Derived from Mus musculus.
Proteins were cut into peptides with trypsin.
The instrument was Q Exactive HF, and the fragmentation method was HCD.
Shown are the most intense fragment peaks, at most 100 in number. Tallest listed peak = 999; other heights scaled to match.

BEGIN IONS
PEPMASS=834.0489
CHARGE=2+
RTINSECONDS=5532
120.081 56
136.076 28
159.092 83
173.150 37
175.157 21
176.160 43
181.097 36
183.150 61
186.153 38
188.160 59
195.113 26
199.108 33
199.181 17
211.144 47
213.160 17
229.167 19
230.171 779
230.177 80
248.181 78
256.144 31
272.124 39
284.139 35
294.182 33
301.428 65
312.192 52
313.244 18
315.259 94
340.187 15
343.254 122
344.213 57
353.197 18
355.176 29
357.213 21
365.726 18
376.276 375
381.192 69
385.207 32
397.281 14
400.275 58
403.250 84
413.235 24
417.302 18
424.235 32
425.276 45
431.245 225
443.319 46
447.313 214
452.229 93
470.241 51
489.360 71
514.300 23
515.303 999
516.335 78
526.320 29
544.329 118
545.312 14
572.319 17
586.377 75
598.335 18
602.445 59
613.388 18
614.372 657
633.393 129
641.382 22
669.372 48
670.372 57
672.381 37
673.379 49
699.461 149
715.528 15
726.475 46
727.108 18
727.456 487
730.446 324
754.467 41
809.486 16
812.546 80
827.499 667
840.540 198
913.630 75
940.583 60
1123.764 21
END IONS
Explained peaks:
y1 376.276
y2 489.360
y3 602.445
y4 715.528
y6 913.630
y8 1123.764
b1 344.213
b2 431.245
b3 544.329
b4 641.382
b5 754.467
y5-NH3^2 400.275
b2-H2O 413.235
b3-H2O 526.320
a2 403.250
a3 516.335
a4 613.388
a5 726.475
whole tag 230.171
Interpretation: (+229.16)-NSIPIPTIIIK(+229.16) [99%]
Mods: a TMT 6/10/11-plex tag on the N-terminus and a TMT 6/10/11-plex tag on K11
Precursor error: +2.0 ppm
Share of listed intensity explained: 26%
Backbone bonds with an ion: 9 of 10
Protein: SH3 and multiple ankyrin repeat domains protein 1 (Shank1, D3YZU1)
Organism: Mus musculus
Precursor neutral mass: 1666.083 Da